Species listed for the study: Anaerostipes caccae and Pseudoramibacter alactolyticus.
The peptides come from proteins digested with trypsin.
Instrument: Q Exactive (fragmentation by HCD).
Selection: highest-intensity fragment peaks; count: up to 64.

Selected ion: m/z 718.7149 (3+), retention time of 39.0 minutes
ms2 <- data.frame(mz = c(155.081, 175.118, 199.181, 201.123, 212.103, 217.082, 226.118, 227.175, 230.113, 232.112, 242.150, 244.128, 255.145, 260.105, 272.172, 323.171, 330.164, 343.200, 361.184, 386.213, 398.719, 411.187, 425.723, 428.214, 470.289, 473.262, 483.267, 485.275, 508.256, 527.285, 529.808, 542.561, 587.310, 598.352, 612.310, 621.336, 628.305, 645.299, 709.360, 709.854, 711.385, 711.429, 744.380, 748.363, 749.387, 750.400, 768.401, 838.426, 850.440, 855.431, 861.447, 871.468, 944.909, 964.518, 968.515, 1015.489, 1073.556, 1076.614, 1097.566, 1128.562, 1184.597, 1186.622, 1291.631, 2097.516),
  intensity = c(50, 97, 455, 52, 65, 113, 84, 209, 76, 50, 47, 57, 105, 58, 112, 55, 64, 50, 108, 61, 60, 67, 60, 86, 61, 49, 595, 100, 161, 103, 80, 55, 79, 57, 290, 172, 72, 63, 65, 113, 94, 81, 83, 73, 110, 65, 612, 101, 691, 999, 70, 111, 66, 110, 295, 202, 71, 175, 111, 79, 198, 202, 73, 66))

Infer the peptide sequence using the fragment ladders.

Precursor m/z 718.7149, charge 3+, neutral mass 2153.123 Da.

y ions: C-terminus first, starting mass water plus a proton (19.018):
y1 175.118: +156.100 = R
y2 272.172: +97.054 = P
y3 386.213: +114.041 = N
y4 483.267: +97.054 = P
y5 612.310: +129.043 = E
y6 711.385: +99.075 = V
y7 768.401: +57.016 = G
y8 855.431: +87.030 = S
y9 968.515: +113.084 = L/I
y10 1097.566: +129.051 = E
y11 1184.597: +87.031 = S
Final y -> MH+: 969.53 = a stretch of undetermined residues

b-ion ladder, read starting at the N-terminus, from a single proton (1.007):
b2 227.175: +226.168 = possibly L/I + L/I
b4 470.289: +243.114 = perhaps D + K, or G + W, or R + S (order unknown)
b? 598.352: +128.063 = perhaps Q, or A + G (order unknown)
b? 711.429: +113.077 = L/I
b? 871.468: +160.039 = C(+57.02)
b? 1186.622: +315.154 = a stretch of undetermined residues

From b 871.468, y 1184.597 and the neutral mass: 99.07 = V

The steps fix <226.168><243.114><128.063>LC[+57.0215]VSELSGVEPNPR, where a mass stands for residues that they leave open. Each L may be isoleucine.

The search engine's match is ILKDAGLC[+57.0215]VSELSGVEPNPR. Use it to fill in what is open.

IL weighs 226.168, for the gap of 226.168.
KD weighs 243.122, for the gap of 243.114.
AG weighs 128.059, for the gap of 128.063.
The peptide's calculated mass is 2153.115 Da.

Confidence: 0.99
Assignments: y1 (175.118) | y2 (272.172) | y3 (386.213) | y4 (483.267) | y5 (612.310) | y6 (711.385) | y7 (768.401) | y8 (855.431) | y8^2+ (428.214) | y9 (968.515) | y10 (1097.566) | y11 (1184.597) | b2 (227.175) | b4 (470.289) | b6 (598.352) | b7 (711.429) | b8 (871.468) | b11 (1186.622) | y2-NH3 (255.145) | y7-H2O (750.400) | a2 (199.181) | internal LS (201.123) | internal PN (212.103) | internal SE (217.082) | internal C[+57.0215]V-CO (232.112) | internal AGL (242.150) | internal KD (244.128) | internal C[+57.0215]V (260.105) | internal SEL (330.164)